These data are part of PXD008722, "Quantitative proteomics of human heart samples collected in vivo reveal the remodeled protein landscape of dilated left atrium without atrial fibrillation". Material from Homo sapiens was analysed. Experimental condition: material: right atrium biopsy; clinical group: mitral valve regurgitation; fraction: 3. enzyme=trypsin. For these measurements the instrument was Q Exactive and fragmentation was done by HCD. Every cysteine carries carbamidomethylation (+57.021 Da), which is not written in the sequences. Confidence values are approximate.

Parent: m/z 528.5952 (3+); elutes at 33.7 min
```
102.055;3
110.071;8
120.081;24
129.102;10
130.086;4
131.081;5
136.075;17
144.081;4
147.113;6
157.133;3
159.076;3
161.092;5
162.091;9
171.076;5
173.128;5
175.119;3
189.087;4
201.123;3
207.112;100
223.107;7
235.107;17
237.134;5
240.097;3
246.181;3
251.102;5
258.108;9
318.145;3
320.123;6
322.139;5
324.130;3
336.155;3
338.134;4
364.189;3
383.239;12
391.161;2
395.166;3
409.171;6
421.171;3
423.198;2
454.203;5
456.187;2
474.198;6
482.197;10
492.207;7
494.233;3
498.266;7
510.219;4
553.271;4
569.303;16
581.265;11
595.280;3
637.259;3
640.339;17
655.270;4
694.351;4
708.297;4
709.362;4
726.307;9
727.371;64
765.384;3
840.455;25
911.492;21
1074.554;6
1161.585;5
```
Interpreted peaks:
  207.11 a2
  727.37 y7
  840.46 y8
  120.08 imm. F
  911.49 y9
  235.11 b2
  136.08 imm. Y
  640.34 y6
  569.30 y5
  383.24 y3
  129.10 y1-H2O
  726.31 b7-H2O
  258.11 internal AAN(deam)
  110.07 imm. H
  492.21 b5-H2O
  498.27 y4
  223.11 internal SY-CO
  1074.55 y10
  147.11 y1
  409.17 internal SSYA
  320.12 internal SSY-H2O
  322.14 internal SYA
  237.13 internal HV
  1161.59 y11
  173.13 internal IS-CO
  251.10 internal SY
  131.08 internal SA-CO
  171.08 internal TS-H2O
  161.09 internal TS-CO
  189.09 internal TS
  709.36 y7-H2O
  338.13 internal SSY
  655.27 b6-H2O
  510.22 b5
  130.09 y1-NH3
  246.18 y2
  159.08 internal SA
  324.13 internal AN(deam)H
  364.19 y7²⁺
  336.16 b3
  395.17 internal AAN(deam)H
  318.15 b3-H2O
  201.12 internal IS
  423.20 internal AN(deam)HV
Best match: SFTSSYAISAAN(deam)HVK
Confidence: 99%
Modifications: deamidation on N12; Molecular formula: C70H106N18O24; Calculated mass: 1582.7627 Da; Error: +0.7 ppm; Source protein: cGMP-inhibited 3',5'-cyclic phosphodiesterase 3A (PDE3A, Q14432); Residues: 492-506; Protein's organism: Homo sapiens; Observed mass: 1582.764 Da